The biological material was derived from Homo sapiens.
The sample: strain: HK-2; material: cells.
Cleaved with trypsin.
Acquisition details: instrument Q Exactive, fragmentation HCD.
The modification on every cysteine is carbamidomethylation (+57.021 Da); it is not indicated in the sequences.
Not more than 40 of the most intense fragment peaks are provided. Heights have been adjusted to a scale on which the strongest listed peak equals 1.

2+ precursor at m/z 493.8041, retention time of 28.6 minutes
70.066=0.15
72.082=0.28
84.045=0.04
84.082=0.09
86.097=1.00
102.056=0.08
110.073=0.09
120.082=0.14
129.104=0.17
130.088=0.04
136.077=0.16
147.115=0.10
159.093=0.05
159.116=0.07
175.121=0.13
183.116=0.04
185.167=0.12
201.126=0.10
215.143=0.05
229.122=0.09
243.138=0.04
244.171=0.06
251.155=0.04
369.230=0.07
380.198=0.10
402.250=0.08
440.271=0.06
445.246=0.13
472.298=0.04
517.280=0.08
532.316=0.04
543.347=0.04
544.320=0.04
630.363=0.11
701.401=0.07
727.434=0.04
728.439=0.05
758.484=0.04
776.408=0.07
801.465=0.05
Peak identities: nothing assigned
Candidate: unknown